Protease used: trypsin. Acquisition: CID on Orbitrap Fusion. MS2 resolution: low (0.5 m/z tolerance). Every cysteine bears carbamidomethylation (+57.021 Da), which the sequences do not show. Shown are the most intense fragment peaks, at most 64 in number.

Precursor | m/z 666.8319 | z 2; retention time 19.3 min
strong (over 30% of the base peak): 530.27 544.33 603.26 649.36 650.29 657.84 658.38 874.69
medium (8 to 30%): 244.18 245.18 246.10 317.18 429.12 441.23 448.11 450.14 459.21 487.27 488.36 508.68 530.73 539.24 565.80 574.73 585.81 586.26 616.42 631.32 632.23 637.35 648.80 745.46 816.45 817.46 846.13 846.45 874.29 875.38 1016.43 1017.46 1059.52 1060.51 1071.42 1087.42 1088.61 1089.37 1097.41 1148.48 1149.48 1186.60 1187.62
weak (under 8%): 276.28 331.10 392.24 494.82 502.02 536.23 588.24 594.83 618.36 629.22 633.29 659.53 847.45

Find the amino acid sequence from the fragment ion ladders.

Neutral mass 1331.649 Da (precursor m/z 666.8319, 2+).

y ions, from the C-terminus, starting at water plus a proton (19.018):
y? 317.18: +298.16 = a stretch that the mass alone does not identify
y? 487.27: +170.09 = possibly A + V, or G + L/I (order not shown)
y? 616.42: +129.15 = E
y? 745.46: +129.04 = E
y? 874.29: +128.83 = E
y? 1059.52: +185.23 = possibly A + N, or G + K/Q (order not shown)
The last y ion falls 273.14 short of MH+, which corresponds to possibly C(+57.02) + L/I, or S + W (order not shown)

Here is the b series, read from the N-terminus and starting from a proton (1.007):
b? 331.10: +330.09 = a stretch that the mass alone does not identify
b? 459.21: +128.11 = K/Q
b? 588.24: +129.03 = E
b? 846.45: +258.21 = a mass that would fit E + E
b? 1016.43: +169.98 = possibly A + V, or G + L/I (order not shown)
b? 1087.42: +70.99 = A
b? 1186.60: +99.18 = V
What remains between the final b ion and the whole peptide (MH+, less water)? 128.05 = K/Q

Between the cleavages of b 331.10 and y 1059.52, by the precursor mass: 56.96 = G

What the steps support is {273.14}G(K/Q)EEE{169.98}AV(K/Q); they leave the rest open.

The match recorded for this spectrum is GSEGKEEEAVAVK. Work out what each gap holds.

273.14 Da is GSE, whose residues add up to 273.096.
169.98 Da is AV, whose residues add up to 170.106.
Peptide mass: 1331.657 Da (calculated).

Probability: 0.99
Matched peaks:
y(2) or a(3): 246.10
y(3): 317.18
b(4): 331.10
b(5)-H2O: 441.23
b(5): 459.21
y(5): 487.27
y(9)^2+: 502.02
y(10)^2+: 530.27
b(11)^2+: 544.33
b(6): 588.24
y(11)^2+: 594.83
y(6): 616.42
y(12)-H2O^2+: 629.22
precursor-H2O^2+: 657.84
y(7): 745.46
b(8): 846.45
b(8) isotope: 847.45
y(8): 874.29
b(10): 1016.43
b(10) isotope: 1017.46
y(10): 1059.52
y(10) isotope: 1060.51
b(11): 1087.42
b(11) isotope: 1088.61
b(12): 1186.60
b(12) isotope: 1187.62